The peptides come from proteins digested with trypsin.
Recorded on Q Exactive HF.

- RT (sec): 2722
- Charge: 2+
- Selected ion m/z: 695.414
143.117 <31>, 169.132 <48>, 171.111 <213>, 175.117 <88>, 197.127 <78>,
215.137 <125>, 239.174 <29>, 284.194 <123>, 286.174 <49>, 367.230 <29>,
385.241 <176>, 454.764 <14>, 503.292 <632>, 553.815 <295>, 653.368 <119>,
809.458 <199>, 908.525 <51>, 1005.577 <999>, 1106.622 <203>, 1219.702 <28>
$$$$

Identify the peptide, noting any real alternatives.
VAITPVGVHELVR (confidence 99%)

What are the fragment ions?
y1 at 175.117, y5 at 653.368, y7 at 809.458, y8 at 908.525, y8^2+ at 454.764, y9 at 1005.577, y9^2+ at 503.292, y10 at 1106.622, y10^2+ at 553.815, y11 at 1219.702, b2 at 171.111, b3 at 284.194, b4 at 385.241, b4-H2O at 367.230, a2 at 143.117, internal PV-CO at 169.132, internal PV at 197.127, internal IT at 215.137, internal AIT at 286.174

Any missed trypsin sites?
Count: 0.

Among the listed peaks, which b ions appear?
b2, b3 and b4.

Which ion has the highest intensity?
The ion at m/z 1005.577 is y9, corresponding to the last 9 residues (PVGVHELVR), charge 1+.

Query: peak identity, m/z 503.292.
The ion y9^2+ gives the peak at m/z 503.292; it corresponds to the last 9 residues (PVGVHELVR), charge 2+.